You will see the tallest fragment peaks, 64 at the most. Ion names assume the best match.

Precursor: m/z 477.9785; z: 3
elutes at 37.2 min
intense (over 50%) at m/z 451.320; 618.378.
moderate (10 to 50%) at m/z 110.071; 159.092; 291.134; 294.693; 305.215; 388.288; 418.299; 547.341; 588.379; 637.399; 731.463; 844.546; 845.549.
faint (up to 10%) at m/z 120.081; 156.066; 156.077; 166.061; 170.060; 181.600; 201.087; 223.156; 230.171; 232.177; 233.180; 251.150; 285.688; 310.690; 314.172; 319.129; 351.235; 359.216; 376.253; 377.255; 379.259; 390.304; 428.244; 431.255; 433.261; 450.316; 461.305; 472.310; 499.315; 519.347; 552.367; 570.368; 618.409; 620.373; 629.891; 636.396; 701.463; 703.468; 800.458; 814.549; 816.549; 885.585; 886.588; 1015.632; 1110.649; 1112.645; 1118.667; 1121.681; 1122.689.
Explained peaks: 451.320 y1; 588.379 y2; 294.693 y2(2+); 701.463 y3; 351.235 y3(2+); 814.549 y4; 885.585 y5; 418.299 b1; 547.341 b2; 618.378 b3; 731.463 b4; 844.546 b5; 570.368 y2-18; 390.304 a1; 519.347 a2; 703.468 a4; 816.549 a5; 201.087 int. EA; 223.156 int. LH-28; 251.150 int. LH; 314.172 int. EAL; 110.071 H immonium; 305.215 intact tag; 845.549 b5 iso1; 886.588 y5 iso1
Match: [TMTpro]-IEALLHK[TMTpro]
Assignment confidence: 0.99
Molecular formula: C54[13C]14H116N12[15N]4O16; Calculated monoisotopic mass: 1430.9106 Da; Share of listed intensity explained: 68%; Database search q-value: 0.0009; Protein: Presequence protease, mitochondrial (Pitrm1, Q8K411); Location: 425-431; Measured neutral mass: 1430.914 Da

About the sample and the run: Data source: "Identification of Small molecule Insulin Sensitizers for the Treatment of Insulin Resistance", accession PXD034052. The sample was sourced from Mus musculus. Sample conditions: multiplex: pooled TMTpro-16plex channels of mixed experimental conditions. The digest was prepared with trypsin. Peptides were fragmented with HCD and the spectra were recorded on Orbitrap Eclipse.